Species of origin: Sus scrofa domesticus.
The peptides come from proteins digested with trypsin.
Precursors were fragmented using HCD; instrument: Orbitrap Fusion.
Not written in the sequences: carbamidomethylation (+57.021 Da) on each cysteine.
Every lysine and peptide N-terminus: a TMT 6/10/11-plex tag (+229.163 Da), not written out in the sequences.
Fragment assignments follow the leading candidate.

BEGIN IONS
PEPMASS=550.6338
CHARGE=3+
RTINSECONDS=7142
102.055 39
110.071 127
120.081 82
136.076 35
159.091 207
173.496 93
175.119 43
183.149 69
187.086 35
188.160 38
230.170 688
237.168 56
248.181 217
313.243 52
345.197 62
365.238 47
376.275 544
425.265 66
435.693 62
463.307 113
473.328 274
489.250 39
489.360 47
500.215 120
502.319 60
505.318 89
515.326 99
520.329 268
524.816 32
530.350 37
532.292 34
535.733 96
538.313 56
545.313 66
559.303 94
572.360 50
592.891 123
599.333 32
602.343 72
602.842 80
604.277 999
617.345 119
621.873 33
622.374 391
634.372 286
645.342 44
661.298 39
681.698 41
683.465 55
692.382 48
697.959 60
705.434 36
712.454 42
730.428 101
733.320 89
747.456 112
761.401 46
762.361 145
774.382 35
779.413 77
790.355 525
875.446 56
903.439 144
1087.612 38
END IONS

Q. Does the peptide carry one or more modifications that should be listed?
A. Negative.

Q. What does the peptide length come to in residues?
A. Residue count: 11.

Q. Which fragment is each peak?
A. y1 = 376.275, y2 = 463.307, y3 = 520.329, y4 = 634.372, y5 = 747.456, b1 = 345.197, b3 = 489.250, b4 = 604.277, b5 = 790.355, b6 = 903.439, y3-H2O = 502.319, y4-NH3 = 617.345, y5-NH3 = 730.428, a5 = 762.361, a6 = 875.446, imm. W = 159.091, tag ion = 230.170

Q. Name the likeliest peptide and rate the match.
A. DGSDWILNGSK (prob. 99%)

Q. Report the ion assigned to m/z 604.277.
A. m/z 604.277 is identified as b4, representing the first 4 residues (DGSD), charge 1+.

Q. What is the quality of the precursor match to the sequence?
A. Expected m/z 550.6348; deviation -1.9 ppm.